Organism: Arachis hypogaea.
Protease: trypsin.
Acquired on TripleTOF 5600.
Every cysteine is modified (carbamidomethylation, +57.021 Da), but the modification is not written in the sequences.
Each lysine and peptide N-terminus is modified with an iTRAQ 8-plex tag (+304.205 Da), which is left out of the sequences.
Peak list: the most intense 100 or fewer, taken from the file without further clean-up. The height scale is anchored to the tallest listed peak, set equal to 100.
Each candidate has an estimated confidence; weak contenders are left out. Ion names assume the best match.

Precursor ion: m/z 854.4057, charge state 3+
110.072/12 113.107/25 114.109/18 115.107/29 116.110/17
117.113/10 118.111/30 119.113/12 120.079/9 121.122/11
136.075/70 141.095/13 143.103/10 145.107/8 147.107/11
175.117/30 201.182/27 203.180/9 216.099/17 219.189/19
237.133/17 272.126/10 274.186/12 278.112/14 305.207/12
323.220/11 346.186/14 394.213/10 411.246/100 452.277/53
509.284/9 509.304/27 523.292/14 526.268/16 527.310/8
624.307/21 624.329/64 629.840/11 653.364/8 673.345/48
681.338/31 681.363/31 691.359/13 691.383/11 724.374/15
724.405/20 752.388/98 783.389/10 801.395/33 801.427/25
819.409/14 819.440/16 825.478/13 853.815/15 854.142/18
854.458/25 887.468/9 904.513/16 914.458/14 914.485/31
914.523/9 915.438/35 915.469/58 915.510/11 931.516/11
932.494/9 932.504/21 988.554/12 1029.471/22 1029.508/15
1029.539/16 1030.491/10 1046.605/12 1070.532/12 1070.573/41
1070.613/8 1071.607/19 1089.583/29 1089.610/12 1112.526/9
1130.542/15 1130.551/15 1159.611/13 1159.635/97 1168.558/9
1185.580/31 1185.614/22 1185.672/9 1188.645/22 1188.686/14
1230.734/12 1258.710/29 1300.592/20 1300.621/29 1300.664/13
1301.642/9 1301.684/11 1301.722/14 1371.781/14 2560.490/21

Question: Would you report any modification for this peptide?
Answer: Yes, namely deamidation on N3 and deamidation on N11.

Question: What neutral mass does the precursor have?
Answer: 2560.195 Da [(m/z − 1.00728) × 3].

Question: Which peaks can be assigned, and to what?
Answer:
H immonium: 110.072
reporter: 113.107
reporter: 114.109
reporter: 115.107
reporter: 116.110
reporter: 117.113
reporter: 118.111
reporter: 119.113
reporter: 121.122
Y immonium: 136.075
y1: 175.117
int. NT: 216.099
int. HV: 237.133
int. N(deam)GV: 272.126
y2: 274.186
int. YN: 278.112
y3-17: 394.213
y3: 411.246
b1: 452.277
b2: 509.304
y4: 526.268
b3: 624.329
y5: 673.345
b4: 681.363
b5: 752.388
y6-18: 783.389
y6: 801.395
y7: 914.485
b6: 915.438
b7: 1029.508
y9: 1070.573
b8-18: 1112.526
b8: 1130.542
y10-17: 1168.558
y10: 1185.614
y11: 1300.621

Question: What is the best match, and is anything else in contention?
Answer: FGN(deam)GAYNTMDN(deam)GVLQFDHVR
Confidence in the match: 0.99
Other contenders: none close

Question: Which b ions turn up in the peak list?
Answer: b1, b2, b3, b4, b5, b6, b7 and b8.

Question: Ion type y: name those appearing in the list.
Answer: y1, y2, y3, y4, y5, y6, y7, y9, y10 and y11.

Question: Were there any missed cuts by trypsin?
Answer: No.

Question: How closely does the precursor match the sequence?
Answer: The m/z calculates to 854.4059, so the error is -0.3 ppm.